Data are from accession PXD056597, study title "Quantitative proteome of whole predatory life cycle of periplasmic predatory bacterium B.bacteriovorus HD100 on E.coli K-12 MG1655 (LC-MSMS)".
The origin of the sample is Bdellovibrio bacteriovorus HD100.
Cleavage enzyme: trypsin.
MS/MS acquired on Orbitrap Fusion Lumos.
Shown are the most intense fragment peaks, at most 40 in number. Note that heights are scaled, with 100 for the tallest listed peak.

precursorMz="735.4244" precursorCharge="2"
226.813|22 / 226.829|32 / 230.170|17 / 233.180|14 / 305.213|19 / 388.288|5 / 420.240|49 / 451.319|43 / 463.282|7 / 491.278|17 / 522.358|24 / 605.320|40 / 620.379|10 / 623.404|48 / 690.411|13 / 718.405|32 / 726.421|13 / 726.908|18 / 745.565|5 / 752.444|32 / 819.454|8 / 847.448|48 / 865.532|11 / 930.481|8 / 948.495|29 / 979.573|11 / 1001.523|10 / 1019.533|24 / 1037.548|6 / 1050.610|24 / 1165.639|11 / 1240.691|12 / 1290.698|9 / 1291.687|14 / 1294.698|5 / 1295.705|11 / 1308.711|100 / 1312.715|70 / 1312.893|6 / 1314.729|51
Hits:
* [+304.2071]-DANLETAK[+304.2071], very high, 99%
Mods: a TMTpro tag on the N-terminus and a TMTpro tag on K8
Calculated mass: 1468.8383 Da
Matched intensity: 57%
Bonds covered: 7 of 7
Protein: Putative alcohol dehydrogenase I (adh, Q6MJG4)
Protein positions: 199-206
Neutral mass: 1468.834 Da
Peak identities:
* 305.213 = cleaved tag
* 420.240 = b1
* 451.319 = y1
* 463.282 = a2
* 491.278 = b2
* 522.358 = y2
* 605.320 = b3
* 623.404 = y3
* 690.411 = a4
* 718.405 = b4
* 726.421 = precursor-H2O++
* 726.908 = precursor-NH3++
* 752.444 = y4
* 819.454 = a5
* 847.448 = b5
* 865.532 = y5
* 930.481 = b6-H2O
* 948.495 = b6
* 979.573 = y6
* 1001.523 = b7-H2O
* 1019.533 = b7
* 1050.610 = y7